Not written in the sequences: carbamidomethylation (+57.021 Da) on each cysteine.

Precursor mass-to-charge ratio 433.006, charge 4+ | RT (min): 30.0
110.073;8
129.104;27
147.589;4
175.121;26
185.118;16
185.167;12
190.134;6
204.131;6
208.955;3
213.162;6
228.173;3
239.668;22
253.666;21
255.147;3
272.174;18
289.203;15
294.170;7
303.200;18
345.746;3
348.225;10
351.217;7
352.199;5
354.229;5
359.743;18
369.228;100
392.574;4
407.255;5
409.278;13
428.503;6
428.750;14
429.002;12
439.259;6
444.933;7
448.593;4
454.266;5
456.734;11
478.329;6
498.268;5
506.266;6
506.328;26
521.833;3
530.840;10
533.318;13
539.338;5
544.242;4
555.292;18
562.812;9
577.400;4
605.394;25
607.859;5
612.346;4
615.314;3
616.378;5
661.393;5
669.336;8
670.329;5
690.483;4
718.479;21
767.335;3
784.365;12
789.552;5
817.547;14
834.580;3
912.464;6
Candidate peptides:
1. HRLVVLVKDNGEPPR | almost certain
Modifications: none | Monoisotopic mass: 1727.9795 Da | Backbone bonds with an ion: 13 of 14 | Precursor neutral mass: 1727.995 Da | Stretches of unproven order: H1-R2
Fragment assignments: y3 (369.228), b4 (506.328), y1 (175.121), b5 (605.394), b4(2+) (253.666), b6 (718.479), y2 (272.174), b5(2+) (303.200), b6(2+) (359.743), y5 (555.292), y3(2+) (185.118), p-17(4+) (428.750), b7 (817.547), b7(2+) (409.278), p-17(4+) isotope (429.002), y7 (784.365), internal LV-28 (185.167), y8(2+) (456.734), b9(2+) (530.840), y10(2+) (562.812), immonium H (110.073), y6 (669.336), y3-18 (351.217), b2 (294.170), b3(2+) (204.131), p-18(4+) (428.503), internal LV (213.162), y8 (912.464), y9(2+) (506.266), a4 (478.329), y3-17 (352.199), y4 (498.268), b3 (407.255), b12(3+) (454.266), b11(2+) (616.378), b9(3+) (354.229), a7 (789.552), b11-17(2+) (607.859), a5 (577.400), y11(2+) (612.346), b2(2+) (147.589), a6 (690.483), b9-18(2+) (521.833), y2-17 (255.147), y7-17 (767.335), internal VK (228.173)

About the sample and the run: Sample: Homo sapiens. The proteins were cleaved with trypsin. The experiment used HCD for fragmentation.